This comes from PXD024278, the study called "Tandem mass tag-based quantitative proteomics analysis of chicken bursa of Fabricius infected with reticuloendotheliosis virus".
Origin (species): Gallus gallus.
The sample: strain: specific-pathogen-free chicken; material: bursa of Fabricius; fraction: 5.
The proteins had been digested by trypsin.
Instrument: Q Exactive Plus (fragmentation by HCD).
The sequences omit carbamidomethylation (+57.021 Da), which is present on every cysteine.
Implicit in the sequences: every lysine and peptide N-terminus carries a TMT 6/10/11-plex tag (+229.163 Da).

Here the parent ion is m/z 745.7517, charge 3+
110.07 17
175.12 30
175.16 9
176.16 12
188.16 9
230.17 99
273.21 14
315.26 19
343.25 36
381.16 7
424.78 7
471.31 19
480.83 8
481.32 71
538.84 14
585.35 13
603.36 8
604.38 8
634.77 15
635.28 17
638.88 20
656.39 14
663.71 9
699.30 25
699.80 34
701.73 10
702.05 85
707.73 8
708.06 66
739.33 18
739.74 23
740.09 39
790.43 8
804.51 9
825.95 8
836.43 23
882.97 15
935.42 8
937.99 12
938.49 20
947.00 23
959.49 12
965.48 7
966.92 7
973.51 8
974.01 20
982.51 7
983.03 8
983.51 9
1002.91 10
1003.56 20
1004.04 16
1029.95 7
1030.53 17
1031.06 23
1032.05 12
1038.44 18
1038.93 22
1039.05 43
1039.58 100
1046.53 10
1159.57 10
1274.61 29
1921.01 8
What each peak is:
  604.38 y3
  481.32 y4^2+
  538.84 y5^2+
  603.36 y6^2+
  638.88 y7^2+
  790.43 y10^2+
  825.95 y11^2+
  882.97 y12^2+
  947.00 y13^2+
  343.25 b1
  471.31 b2
  585.35 b3
  656.39 b4
  959.49 b7
  1030.53 b8
  1159.57 b9
  1274.61 b10
  937.99 y13-H2O^2+
  938.49 y13-NH3^2+
  315.26 a1
  739.74 precursor-H2O^3+
  230.17 intact tag
Top hit: LQNASSEAEDKKDL
Certainty: 0.99
Modified residues: only the fixed ones; Elemental formula: C87[13C]12H166N21[15N]3O33; Monoisotopic mass: 2234.2363 Da; Intensity explained: 37%; Backbone bonds with an ion: 9 of 13; From protein: Endoplasmic reticulum transmembrane protein (BCAP29, E1C310); Position in protein: 230-243; Species: Gallus gallus; Stretches of unproven order: S5-E7, K12-L14